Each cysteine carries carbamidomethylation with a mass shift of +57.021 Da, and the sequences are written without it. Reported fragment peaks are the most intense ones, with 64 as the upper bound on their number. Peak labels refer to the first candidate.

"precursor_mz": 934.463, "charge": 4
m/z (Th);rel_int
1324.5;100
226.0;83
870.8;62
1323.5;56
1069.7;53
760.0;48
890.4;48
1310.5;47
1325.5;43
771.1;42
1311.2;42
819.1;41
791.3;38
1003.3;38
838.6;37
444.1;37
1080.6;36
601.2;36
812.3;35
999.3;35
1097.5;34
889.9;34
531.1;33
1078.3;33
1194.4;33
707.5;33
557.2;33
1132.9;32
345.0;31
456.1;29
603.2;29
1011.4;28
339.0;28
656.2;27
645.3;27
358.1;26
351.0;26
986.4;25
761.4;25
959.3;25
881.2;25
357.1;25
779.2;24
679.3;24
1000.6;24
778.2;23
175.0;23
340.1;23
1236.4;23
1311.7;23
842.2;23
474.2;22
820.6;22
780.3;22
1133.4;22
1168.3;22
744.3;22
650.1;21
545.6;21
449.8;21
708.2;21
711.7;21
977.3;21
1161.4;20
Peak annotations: y10 = 1323.5, y22²⁺ or b24-H2O²⁺ = 1310.5, b9 = 1003.3, y6 = 812.3, y8 = 1097.5, y14²⁺ = 889.9, y27³⁺ or b20²⁺ = 1078.3, y16²⁺ = 1011.4, b9-NH3 or y25³⁺ = 986.4, b4-H2O = 357.1, b7 = 778.2, y1 = 175.0, b21-H2O²⁺ = 1133.4, b6 = 650.1
Proposed peptide: ASSEQFQPQLPTSAIENQPTEKPEVWFEYVVR
Est. probability: 0.90
Formula: C169H252N42O54; Bond coverage: 9 of 31; Neutral mass: 3733.823 Da; Residues the ladder does not order: A1-F6, P8-Q9, L10-E16, N17-Q18, P19-K22, P23-E24, V25-W26, F27-V31

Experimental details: The sample originates from Trichodesmium erythraeum IMS101. Sample conditions: strain: IMS101. The digest was prepared with trypsin. Instrument for these spectra: Orbitrap Fusion. MS2 resolution: low (0.5 m/z tolerance).